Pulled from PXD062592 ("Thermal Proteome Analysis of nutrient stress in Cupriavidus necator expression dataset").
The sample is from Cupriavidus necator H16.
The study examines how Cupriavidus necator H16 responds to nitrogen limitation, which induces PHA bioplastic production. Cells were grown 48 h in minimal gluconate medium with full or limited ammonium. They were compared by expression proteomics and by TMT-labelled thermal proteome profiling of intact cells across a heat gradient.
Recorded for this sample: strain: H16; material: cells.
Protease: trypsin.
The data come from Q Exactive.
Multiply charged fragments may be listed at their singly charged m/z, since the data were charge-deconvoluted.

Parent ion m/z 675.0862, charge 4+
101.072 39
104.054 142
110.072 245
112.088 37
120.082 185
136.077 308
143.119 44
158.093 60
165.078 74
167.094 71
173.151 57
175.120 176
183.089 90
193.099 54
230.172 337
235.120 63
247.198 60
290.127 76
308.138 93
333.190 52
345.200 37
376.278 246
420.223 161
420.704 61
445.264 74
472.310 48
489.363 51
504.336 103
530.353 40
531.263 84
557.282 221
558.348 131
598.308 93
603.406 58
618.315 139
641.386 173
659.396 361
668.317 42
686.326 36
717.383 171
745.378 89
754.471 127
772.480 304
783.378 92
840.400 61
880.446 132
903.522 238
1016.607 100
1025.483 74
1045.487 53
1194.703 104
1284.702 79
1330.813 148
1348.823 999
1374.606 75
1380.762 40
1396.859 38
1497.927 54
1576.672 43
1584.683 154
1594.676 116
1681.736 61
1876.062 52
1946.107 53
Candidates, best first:
#1 (+229.16)-ASGLTLMLP(+15.99)H(+57.02)GYEGQGPEHSSAR (75%)
Marked peaks: 101.07: Q immonium, 104.05: M immonium, 110.07: H immonium, 112.09: R-17 immonium, 136.08: Y immonium, 158.09: y1-17, 175.12: y1, 230.17: whole tag, 308.14: internal-P(+15.99)H(+57.02), 333.19: y3, 420.22: y4, 420.70: y8^2, 445.26: b3, 530.35: a4, 557.28: y5, 558.35: b4, 641.39: b5-18, 659.40: b5, 668.32: y6-18, 686.33: y6, 754.47: b6-18, 772.48: b6, 783.38: y7, 840.40: y8, 903.52: b7, 1016.61: b8, 1025.48: y10, 1374.61: y13, 1380.76: b11, 1681.74: y15